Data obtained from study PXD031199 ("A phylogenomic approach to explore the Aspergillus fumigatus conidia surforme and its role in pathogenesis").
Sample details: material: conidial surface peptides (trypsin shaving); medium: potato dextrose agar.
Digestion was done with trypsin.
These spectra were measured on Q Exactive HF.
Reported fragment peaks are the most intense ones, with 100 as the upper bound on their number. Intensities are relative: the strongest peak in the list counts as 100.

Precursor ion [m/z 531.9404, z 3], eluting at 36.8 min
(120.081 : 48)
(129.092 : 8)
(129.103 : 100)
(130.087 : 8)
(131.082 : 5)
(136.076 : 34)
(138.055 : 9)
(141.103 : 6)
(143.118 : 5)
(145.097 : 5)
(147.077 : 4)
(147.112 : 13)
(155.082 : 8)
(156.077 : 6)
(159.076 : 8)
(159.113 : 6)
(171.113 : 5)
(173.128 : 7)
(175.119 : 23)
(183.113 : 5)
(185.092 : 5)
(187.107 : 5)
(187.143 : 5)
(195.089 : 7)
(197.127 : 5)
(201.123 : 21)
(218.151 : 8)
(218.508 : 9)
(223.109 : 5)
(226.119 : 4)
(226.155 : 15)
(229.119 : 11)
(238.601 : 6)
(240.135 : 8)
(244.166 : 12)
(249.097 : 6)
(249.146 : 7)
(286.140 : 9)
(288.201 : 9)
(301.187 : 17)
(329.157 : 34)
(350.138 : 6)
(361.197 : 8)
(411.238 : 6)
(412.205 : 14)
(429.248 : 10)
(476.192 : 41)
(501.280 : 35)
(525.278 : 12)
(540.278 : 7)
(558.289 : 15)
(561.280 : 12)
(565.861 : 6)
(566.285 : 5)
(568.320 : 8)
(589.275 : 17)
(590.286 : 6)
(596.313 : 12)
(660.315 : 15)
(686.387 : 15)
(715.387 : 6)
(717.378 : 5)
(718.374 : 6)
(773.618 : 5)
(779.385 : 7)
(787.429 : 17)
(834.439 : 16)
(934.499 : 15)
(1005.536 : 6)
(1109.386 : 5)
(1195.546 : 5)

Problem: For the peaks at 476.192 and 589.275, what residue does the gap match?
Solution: The step is 113.083; leucine or isoleucine (L/I) has residue mass 113.084 and matches it.

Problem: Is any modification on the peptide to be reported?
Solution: Yes, record oxidation on M4.

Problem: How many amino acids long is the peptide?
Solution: 14 residues long.

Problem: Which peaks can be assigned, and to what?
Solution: [(147.112, "y1 +K"), (244.166, "y2 +P"), (301.187, "y3 +G"), (429.248, "y4 +Q"), (558.289, "y5 +E"), (686.387, "y6 +K"), (787.429, "y7 +T"), (934.499, "y8 +F"), (1005.536, "y9 +A"), (329.157, "b3 +RGD"), (476.192, "b4 +M[Oxidation]"), (238.601, "b4++"), (589.275, "b5 +I"), (660.315, "b6 +A"), (129.103, "y1-H2O"), (130.087, "y1-NH3"), (226.155, "y2-H2O"), (411.238, "y4-H2O"), (540.278, "y5-H2O"), (156.077, "b3-H2O++"), (525.278, "b5-CH4SO"), (286.140, "b5-H2O++"), (596.313, "b6-CH4SO"), (561.280, "a5"), (120.081, "imm F")]

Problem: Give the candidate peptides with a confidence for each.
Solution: RGDM[Oxidation]IAFTKEQGPK
Conf.: 0.99

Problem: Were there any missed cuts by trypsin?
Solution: The peptide has 2, after R1 and K9.

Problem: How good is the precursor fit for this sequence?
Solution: +0.8 ppm, based on a calculated m/z of 531.9400.

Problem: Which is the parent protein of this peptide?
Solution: chitinase (IFM46972_03239, A0A8H3NKA1, Aspergillus udagawae), residues 175 to 188; number of other genes with the same peptide: 7.

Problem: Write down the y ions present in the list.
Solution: y1, y2, y3, y4, y5, y6, y7, y8 and y9.